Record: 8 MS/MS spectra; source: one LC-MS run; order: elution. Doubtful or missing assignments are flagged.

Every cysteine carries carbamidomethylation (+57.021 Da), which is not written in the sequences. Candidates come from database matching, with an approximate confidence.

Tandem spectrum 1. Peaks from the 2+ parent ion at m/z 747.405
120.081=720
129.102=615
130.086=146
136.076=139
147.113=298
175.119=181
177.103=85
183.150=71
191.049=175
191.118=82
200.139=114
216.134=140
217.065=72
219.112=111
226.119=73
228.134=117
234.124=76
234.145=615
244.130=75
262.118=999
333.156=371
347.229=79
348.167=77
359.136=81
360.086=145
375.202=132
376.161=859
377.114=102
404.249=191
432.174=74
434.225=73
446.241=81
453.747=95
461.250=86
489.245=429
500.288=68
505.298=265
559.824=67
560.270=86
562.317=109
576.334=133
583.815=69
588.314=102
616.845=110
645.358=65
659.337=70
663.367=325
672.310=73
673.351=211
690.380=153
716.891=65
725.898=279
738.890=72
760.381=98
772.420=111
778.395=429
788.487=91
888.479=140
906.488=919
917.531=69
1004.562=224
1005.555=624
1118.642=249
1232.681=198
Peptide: [Carbamyl]-AFNLVKDSATGLSK
Chance of being right: 0.99
Competing matches: none
Peak assignments:
120.081=720 imm(F)
129.102=615 y1-H2O
130.086=146 y1-NH3
136.076=139 ?
147.113=298 y1
175.119=181 ?
177.103=85 ?
183.150=71 ?
191.049=175 ?
191.118=82 ?
200.139=114 int NL-CO
216.134=140 y2-H2O
217.065=72 ?
219.112=111 ?
226.119=73 ?
228.134=117 int NL
234.124=76 a2
234.145=615 y2
244.130=75 int KD
262.118=999 b2
333.156=371 ?
347.229=79 y3
348.167=77 a3
359.136=81 b3-NH3
360.086=145 ?
375.202=132 int FNL
376.161=859 b3
377.114=102 ?
404.249=191 y4
432.174=74 ?
434.225=73 ?
446.241=81 ?
453.747=95 y9^2
461.250=86 a4
489.245=429 b4
500.288=68 ?
505.298=265 y5
559.824=67 y11^2
560.270=86 ?
562.317=109 ?
576.334=133 y6
583.815=69 ?
588.314=102 b5
616.845=110 y12^2
645.358=65 y7-H2O
659.337=70 ?
663.367=325 y7
672.310=73 ?
673.351=211 ?
690.380=153 y13^2
716.891=65 ?
725.898=279 ?
738.890=72 parent-NH3^2
760.381=98 y8-H2O
772.420=111 ?
778.395=429 y8
788.487=91 ?
888.479=140 y9-H2O
906.488=919 y9
917.531=69 ?
1004.562=224 ?
1005.555=624 y10
1118.642=249 y11
1232.681=198 y12

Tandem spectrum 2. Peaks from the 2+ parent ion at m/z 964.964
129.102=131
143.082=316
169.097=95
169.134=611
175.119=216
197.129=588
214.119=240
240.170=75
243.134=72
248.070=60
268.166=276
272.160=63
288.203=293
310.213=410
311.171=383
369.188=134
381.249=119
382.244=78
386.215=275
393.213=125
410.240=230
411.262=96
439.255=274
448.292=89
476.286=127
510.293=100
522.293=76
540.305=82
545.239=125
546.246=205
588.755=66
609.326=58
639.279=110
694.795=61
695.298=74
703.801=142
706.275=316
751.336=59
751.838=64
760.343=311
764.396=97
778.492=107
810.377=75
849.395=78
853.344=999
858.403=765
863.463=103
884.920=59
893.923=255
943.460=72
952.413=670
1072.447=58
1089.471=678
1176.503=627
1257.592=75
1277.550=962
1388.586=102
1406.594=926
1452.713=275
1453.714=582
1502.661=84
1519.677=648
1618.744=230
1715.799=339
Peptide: [Carbamyl]-VAPVLETSHVFCCPNR
Chance of being right: 0.99
Competing matches: none
Peak assignments:
129.102=131 ?
143.082=316 b1
169.097=95 int AP
169.134=611 int PV-CO
175.119=216 y1
197.129=588 int PV
214.119=240 b2
240.170=75 ?
243.134=72 int LE
248.070=60 ?
268.166=276 int APV
272.160=63 ?
288.203=293 ?
310.213=410 int PVL
311.171=383 b3
369.188=134 y3-NH3
381.249=119 int APVL
382.244=78 a4
386.215=275 y3
393.213=125 ?
410.240=230 b4
411.262=96 ?
439.255=274 int PVLE
448.292=89 ?
476.286=127 ?
510.293=100 ?
522.293=76 ?
540.305=82 int PVLET
545.239=125 y8^2
546.246=205 y4
588.755=66 y9^2
609.326=58 ?
639.279=110 y10^2
694.795=61 y11-H2O^2
695.298=74 y11-H2O^2+i
703.801=142 y11^2
706.275=316 y5
751.336=59 y12-H2O^2
751.838=64 y12-H2O^2+i
760.343=311 y12^2
764.396=97 ?
778.492=107 ?
810.377=75 ?
849.395=78 y14-H2O^2
853.344=999 y6
858.403=765 y14^2
863.463=103 ?
884.920=59 y15-H2O^2
893.923=255 y15^2
943.460=72 ?
952.413=670 y7
1072.447=58 y8-NH3
1089.471=678 y8
1176.503=627 y9
1257.592=75 ?
1277.550=962 y10
1388.586=102 y11-H2O
1406.594=926 y11
1452.713=275 ?
1453.714=582 ?
1502.661=84 y12-NH3
1519.677=648 y12
1618.744=230 y13
1715.799=339 y14

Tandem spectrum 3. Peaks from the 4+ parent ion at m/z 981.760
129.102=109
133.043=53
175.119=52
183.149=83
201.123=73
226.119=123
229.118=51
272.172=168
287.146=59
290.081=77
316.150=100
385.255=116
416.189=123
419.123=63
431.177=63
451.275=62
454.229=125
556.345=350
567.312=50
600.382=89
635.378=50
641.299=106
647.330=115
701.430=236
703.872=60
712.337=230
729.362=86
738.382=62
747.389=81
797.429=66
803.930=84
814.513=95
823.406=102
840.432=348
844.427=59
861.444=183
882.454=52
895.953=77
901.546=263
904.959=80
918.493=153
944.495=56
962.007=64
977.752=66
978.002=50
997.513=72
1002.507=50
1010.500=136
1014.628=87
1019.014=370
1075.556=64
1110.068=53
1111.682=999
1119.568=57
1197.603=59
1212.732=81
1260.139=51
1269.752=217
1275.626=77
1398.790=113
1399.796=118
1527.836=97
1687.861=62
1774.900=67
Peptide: [Carbamyl]-SREPQAKPQLDLSIDSLDLSCEEGTPLSITSKLPR
Chance of being right: 0.99
Competing matches: none
Peak assignments:
129.102=109 ?
133.043=53 imm(C(cam))
175.119=52 y1
183.149=83 ?
201.123=73 int LS
226.119=123 int PQ
229.118=51 int LD
272.172=168 y2
287.146=59 b2
290.081=77 int CE
316.150=100 int DLS
385.255=116 y3
416.189=123 b3
419.123=63 int CEE
431.177=63 int DSLD
451.275=62 y8^2
454.229=125 int PQLD
556.345=350 y10^2
567.312=50 int PQLDL
600.382=89 y5
635.378=50 y12^2
641.299=106 b5
647.330=115 b11^2
701.430=236 y6
703.872=60 b12^2
712.337=230 b6
729.362=86 ?
738.382=62 b13-H2O^2
747.389=81 b13^2
797.429=66 ?
803.930=84 b14^2
814.513=95 y7
823.406=102 b7-NH3
840.432=348 b7
844.427=59 ?
861.444=183 b15^2
882.454=52 ?
895.953=77 b16-H2O^2
901.546=263 y8
904.959=80 b16^2
918.493=153 ?
944.495=56 y17^2
962.007=64 ?
977.752=66 ?
978.002=50 ?
997.513=72 ?
1002.507=50 ?
1010.500=136 b18-NH3^2
1014.628=87 y9
1019.014=370 b18^2
1075.556=64 b19^2
1110.068=53 b20-H2O^2
1111.682=999 y10
1119.568=57 ?
1197.603=59 ?
1212.732=81 y11
1260.139=51 ?
1269.752=217 y12
1275.626=77 ?
1398.790=113 y13
1399.796=118 y13+i
1527.836=97 y14
1687.861=62 y15
1774.900=67 y16

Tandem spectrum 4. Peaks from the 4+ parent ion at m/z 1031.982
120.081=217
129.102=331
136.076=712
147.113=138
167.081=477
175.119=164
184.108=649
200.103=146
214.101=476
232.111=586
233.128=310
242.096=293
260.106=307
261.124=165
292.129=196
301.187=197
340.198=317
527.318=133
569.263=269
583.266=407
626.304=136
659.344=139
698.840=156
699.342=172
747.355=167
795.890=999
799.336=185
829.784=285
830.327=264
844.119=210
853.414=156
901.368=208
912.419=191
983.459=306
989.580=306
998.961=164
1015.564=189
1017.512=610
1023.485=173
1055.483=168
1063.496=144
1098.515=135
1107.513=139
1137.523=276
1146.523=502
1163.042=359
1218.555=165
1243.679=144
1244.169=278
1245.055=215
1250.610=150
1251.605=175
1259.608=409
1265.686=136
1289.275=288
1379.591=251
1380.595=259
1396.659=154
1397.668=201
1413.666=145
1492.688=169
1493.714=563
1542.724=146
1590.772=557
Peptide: QMPYFTDREIDLYQGAAQYENPPHIYALTDNMYR selected as M+1
Chance of being right: 0.70
Competing matches: QMPYFTDREIDLYQGAAQ[Deamidated]YENPPHIYALTDNMYR (0.10)
Peak assignments, assuming the first:
120.081=217 imm(F)
129.102=331 ?
136.076=712 imm(Y)
147.113=138 ?
167.081=477 ?
175.119=164 y1
184.108=649 ?
200.103=146 int AQ
214.101=476 ?
232.111=586 a2
233.128=310 int PY-CO
242.096=293 b2-H2O
260.106=307 b2
261.124=165 int PY
292.129=196 int YQ
301.187=197 ?
340.198=317 ?
527.318=133 ?
569.263=269 ?
583.266=407 y4
626.304=136 ?
659.344=139 ?
698.840=156 y11^2
699.342=172 y11^2+i
747.355=167 y12^2
795.890=999 y13^2
799.336=185 y6
829.784=285 ?
830.327=264 ?
844.119=210 ?
853.414=156 ?
901.368=208 ?
912.419=191 y7
983.459=306 y8
989.580=306 ?
998.961=164 y16^2
1015.564=189 ?
1017.512=610 ?
1023.485=173 ?
1055.483=168 b18-H2O^2
1063.496=144 ?
1098.515=135 y18^2
1107.513=139 ?
1137.523=276 b19-NH3^2
1146.523=502 y9
1163.042=359 ?
1218.555=165 ?
1243.679=144 ?
1244.169=278 ?
1245.055=215 ?
1250.610=150 ?
1251.605=175 ?
1259.608=409 y10
1265.686=136 ?
1289.275=288 ?
1379.591=251 b11-NH3
1380.595=259 b11-NH3+i
1396.659=154 y11
1397.668=201 y11+i
1413.666=145 ?
1492.688=169 b12-NH3
1493.714=563 y12
1542.724=146 ?
1590.772=557 y13

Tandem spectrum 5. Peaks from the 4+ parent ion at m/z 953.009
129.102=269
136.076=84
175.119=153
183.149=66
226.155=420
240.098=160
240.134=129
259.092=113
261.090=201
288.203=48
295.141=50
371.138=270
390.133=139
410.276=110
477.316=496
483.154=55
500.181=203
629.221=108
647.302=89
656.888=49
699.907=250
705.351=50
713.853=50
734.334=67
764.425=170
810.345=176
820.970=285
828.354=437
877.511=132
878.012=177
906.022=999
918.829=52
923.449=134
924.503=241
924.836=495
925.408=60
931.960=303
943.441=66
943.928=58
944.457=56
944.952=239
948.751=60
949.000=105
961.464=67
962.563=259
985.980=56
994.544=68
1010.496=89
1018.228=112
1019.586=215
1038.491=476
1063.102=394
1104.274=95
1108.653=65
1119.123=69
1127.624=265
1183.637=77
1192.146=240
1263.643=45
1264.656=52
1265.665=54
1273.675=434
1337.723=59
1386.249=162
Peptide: [Gln->pyro-Glu]-QQMEEKAPLPKYEESNLGLLESSVGDSRLPLVLR
Chance of being right: 0.99
Competing matches: none
Peak assignments:
129.102=269 ?
136.076=84 imm(Y)
175.119=153 y1
183.149=66 ?
226.155=420 int PK
240.098=160 b2
240.134=129 ?
259.092=113 int EE
261.090=201 int ME
288.203=48 y2
295.141=50 ?
371.138=270 b3
390.133=139 int MEE
410.276=110 int KAPL
477.316=496 y8^2
483.154=55 b4-NH3
500.181=203 b4
629.221=108 b5
647.302=89 int PKYEE
656.888=49 ?
699.907=250 y13^2
705.351=50 ?
713.853=50 b12^2
734.334=67 int PKYEES
764.425=170 y14^2
810.345=176 b7-H2O
820.970=285 y15^2
828.354=437 b7
877.511=132 y16^2
878.012=177 y16^2+i
906.022=999 y17^2
918.829=52 ?
923.449=134 ?
924.503=241 y25^3
924.836=495 y25^3+i
925.408=60 b8
931.960=303 ?
943.441=66 b16^2
943.928=58 ?
944.457=56 ?
944.952=239 ?
948.751=60 parent-NH3^4
949.000=105 parent-NH3^4+i
961.464=67 ?
962.563=259 y18^2
985.980=56 ?
994.544=68 y27^3
1010.496=89 a9
1018.228=112 y28^3
1019.586=215 y19^2
1038.491=476 b9
1063.102=394 y20^2
1104.274=95 ?
1108.653=65 y10-NH3
1119.123=69 ?
1127.624=265 y21^2
1183.637=77 y22-NH3^2
1192.146=240 y22^2
1263.643=45 b11
1264.656=52 b11+i
1265.665=54 b11+2i
1273.675=434 y23^2
1337.723=59 y24^2
1386.249=162 y25^2

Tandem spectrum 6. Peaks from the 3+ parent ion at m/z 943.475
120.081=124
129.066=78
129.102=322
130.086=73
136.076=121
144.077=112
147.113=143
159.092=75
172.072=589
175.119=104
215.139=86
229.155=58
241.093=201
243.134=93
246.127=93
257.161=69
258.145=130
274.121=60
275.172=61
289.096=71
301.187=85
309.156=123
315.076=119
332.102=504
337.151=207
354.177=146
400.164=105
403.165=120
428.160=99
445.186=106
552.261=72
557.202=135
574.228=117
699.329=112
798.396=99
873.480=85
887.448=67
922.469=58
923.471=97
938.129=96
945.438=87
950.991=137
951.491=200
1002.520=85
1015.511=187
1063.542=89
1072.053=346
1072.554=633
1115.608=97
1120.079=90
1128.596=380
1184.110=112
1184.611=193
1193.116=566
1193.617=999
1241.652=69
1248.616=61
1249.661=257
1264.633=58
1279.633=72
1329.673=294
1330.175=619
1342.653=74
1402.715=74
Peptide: [Acetyl]-QCIEIIENRVESAEIEEREALQK
Chance of being right: 0.99
Competing matches: none
Peak assignments:
120.081=124 ?
129.066=78 ?
129.102=322 y1-H2O
130.086=73 y1-NH3
136.076=121 ?
144.077=112 ?
147.113=143 y1
159.092=75 ?
172.072=589 ?
175.119=104 ?
215.139=86 ?
229.155=58 ?
241.093=201 ?
243.134=93 ?
246.127=93 ?
257.161=69 y2-H2O
258.145=130 y2-NH3
274.121=60 ?
275.172=61 y2
289.096=71 ?
301.187=85 ?
309.156=123 ?
315.076=119 ?
332.102=504 ?
337.151=207 ?
354.177=146 ?
400.164=105 ?
403.165=120 int CIE
428.160=99 ?
445.186=106 ?
552.261=72 ?
557.202=135 ?
574.228=117 ?
699.329=112 ?
798.396=99 ?
873.480=85 y7
887.448=67 ?
922.469=58 ?
923.471=97 ?
938.129=96 ?
945.438=87 ?
950.991=137 y16^2
951.491=200 y16^2+i
1002.520=85 y8
1015.511=187 y17^2
1063.542=89 y18-NH3^2
1072.053=346 y18^2
1072.554=633 y18^2+i
1115.608=97 y9
1120.079=90 y19-NH3^2
1128.596=380 y19^2
1184.110=112 y20-H2O^2
1184.611=193 y20-NH3^2
1193.116=566 y20^2
1193.617=999 y20^2+i
1241.652=69 ?
1248.616=61 ?
1249.661=257 y21^2
1264.633=58 ?
1279.633=72 ?
1329.673=294 y22^2
1330.175=619 y22^2+i
1342.653=74 ?
1402.715=74 y12

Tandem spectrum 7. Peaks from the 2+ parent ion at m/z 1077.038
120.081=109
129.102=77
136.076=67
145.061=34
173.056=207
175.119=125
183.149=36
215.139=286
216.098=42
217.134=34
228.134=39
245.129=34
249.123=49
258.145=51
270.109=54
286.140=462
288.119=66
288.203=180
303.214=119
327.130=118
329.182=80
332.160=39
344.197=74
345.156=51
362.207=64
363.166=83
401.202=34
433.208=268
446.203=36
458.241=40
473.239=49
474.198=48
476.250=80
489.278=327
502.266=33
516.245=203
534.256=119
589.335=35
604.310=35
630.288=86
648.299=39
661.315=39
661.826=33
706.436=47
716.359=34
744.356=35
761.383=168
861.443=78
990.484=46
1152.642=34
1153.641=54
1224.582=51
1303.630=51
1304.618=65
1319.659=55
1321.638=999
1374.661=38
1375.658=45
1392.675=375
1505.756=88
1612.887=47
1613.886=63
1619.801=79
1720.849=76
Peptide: [Carbamyl]-EIFTNLAPFSEVSADGEKR
Chance of being right: 0.99
Competing matches: none
Peak assignments:
120.081=109 imm(F)
129.102=77 ?
136.076=67 ?
145.061=34 a1
173.056=207 b1
175.119=125 y1
183.149=36 ?
215.139=286 ?
216.098=42 int TN
217.134=34 int PF-CO
228.134=39 int NL
245.129=34 int PF
249.123=49 int FT
258.145=51 a2
270.109=54 ?
286.140=462 b2
288.119=66 ?
288.203=180 ?
303.214=119 y2
327.130=118 ?
329.182=80 int TNL
332.160=39 int PFS
344.197=74 int IFT-H2O
345.156=51 int FTN-H2O
362.207=64 int IFT
363.166=83 int FTN
401.202=34 ?
433.208=268 b3
446.203=36 ?
458.241=40 ?
473.239=49 ?
474.198=48 ?
476.250=80 int IFTN
489.278=327 y4
502.266=33 ?
516.245=203 b4-H2O
534.256=119 b4
589.335=35 ?
604.310=35 y5
630.288=86 b5-H2O
648.299=39 b5
661.315=39 ?
661.826=33 ?
706.436=47 ?
716.359=34 ?
744.356=35 b6-NH3
761.383=168 b6
861.443=78 y8
990.484=46 y9
1152.642=34 ?
1153.641=54 ?
1224.582=51 y11
1303.630=51 y12-H2O
1304.618=65 y12-NH3
1319.659=55 ?
1321.638=999 y12
1374.661=38 b12-NH3
1375.658=45 y13-NH3
1392.675=375 y13
1505.756=88 y14
1612.887=47 ?
1613.886=63 ?
1619.801=79 y15
1720.849=76 y16

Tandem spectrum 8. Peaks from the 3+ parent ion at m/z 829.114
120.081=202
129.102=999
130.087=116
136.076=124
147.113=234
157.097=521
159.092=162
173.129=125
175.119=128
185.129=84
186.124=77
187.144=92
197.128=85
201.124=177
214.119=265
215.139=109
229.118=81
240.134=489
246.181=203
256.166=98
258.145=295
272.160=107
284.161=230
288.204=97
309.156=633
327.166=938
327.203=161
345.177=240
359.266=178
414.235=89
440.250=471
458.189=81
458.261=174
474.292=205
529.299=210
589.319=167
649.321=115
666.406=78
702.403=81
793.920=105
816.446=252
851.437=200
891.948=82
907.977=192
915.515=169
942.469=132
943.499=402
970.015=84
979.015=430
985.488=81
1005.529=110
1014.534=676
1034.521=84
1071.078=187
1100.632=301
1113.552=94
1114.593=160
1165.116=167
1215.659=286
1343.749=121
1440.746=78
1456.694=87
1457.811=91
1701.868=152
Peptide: [Carbamyl]-LTSLAAALDENKDGKVNIDDLVK
Chance of being right: 0.99
Competing matches: none
Peak assignments:
120.081=202 ?
129.102=999 a1
130.087=116 y1-NH3
136.076=124 ?
147.113=234 y1
157.097=521 b1
159.092=162 ?
173.129=125 int SL-CO
175.119=128 ?
185.129=84 int LA
186.124=77 int GK
187.144=92 ?
197.128=85 ?
201.124=177 int SL
214.119=265 int VN
215.139=109 ?
229.118=81 int LD
240.134=489 b2-H2O
246.181=203 y2
256.166=98 int LAA
258.145=295 b2
272.160=107 int SLA
284.161=230 ?
288.204=97 ?
309.156=633 ?
327.166=938 b3-H2O
327.203=161 int VNI
345.177=240 b3
359.266=178 y3
414.235=89 ?
440.250=471 b4-H2O
458.189=81 int NIDD
458.261=174 b4
474.292=205 y4
529.299=210 b5
589.319=167 y5
649.321=115 ?
666.406=78 ?
702.403=81 y6
793.920=105 y14^2
816.446=252 y7
851.437=200 y15^2
891.948=82 ?
907.977=192 y16^2
915.515=169 y8
942.469=132 ?
943.499=402 y17^2
970.015=84 y18-H2O^2
979.015=430 y18^2
985.488=81 ?
1005.529=110 y19-H2O^2
1014.534=676 y19^2
1034.521=84 ?
1071.078=187 y20^2
1100.632=301 y10
1113.552=94 ?
1114.593=160 y21^2
1165.116=167 y22^2
1215.659=286 y11
1343.749=121 y12
1440.746=78 ?
1456.694=87 ?
1457.811=91 ?
1701.868=152 y15

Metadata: The sample material stems from Homo sapiens. Experimental condition: clinical group: histologically normal; time: adult; material: natural killer cells; extract: basic reversed-phase peptide fractionation; method: basic reversed-phase fractionation, LTQ Orbitrap Elite; fraction: 17. Protease: trypsin. Fragmented using HCD.